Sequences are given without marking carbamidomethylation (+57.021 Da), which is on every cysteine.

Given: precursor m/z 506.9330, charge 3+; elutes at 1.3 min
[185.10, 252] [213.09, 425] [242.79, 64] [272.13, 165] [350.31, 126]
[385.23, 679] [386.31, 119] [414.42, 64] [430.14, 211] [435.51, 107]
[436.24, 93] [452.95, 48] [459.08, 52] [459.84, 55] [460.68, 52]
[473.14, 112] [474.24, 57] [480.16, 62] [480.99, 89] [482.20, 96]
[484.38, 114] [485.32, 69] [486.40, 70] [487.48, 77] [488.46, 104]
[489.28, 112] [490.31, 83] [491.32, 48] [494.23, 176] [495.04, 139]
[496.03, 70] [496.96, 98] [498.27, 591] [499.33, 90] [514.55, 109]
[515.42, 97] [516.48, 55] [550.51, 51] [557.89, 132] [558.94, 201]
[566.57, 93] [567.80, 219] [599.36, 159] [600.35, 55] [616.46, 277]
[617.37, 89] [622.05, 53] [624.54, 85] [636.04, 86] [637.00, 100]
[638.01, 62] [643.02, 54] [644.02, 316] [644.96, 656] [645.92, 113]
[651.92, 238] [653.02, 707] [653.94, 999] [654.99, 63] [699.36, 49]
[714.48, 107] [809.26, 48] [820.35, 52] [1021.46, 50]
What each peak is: 272.13: y2 +PR, 385.23: y3 +L, 498.27: y4 +I, 599.36: y5 +T, 714.48: y6 +D, 653.94: y10++, 213.09: b2 +VI, 473.14: b4 +PY, 1021.46: b8, 567.80: b9++ +I, 624.54: b10++ +L, 644.96: y10-H2O++, 558.94: b9-H2O++, 185.10: a2, 386.31: y3 iso1, 499.33: y4 iso1, 600.35: y5 iso1
Proposed peptides:
* VIPYW[Dioxidation]NDTILPR (confidence 0.85)
PTMs: dioxidation on W5; Formula: C71H107N17O20; Theoretical neutral mass: 1517.7878 Da; Mass error: -7.0 ppm; Matched intensity: 49%; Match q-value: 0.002; Precursor neutral mass: 1517.777 Da; Stretches of unproven order: V1-I2, P3-Y4, W5-N6, P11-R12

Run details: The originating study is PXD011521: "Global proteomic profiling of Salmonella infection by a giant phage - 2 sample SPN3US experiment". Protein digestion was performed with trypsin. Instrument = LTQ Orbitrap Velos. Fragment tolerance: 0.5 m/z.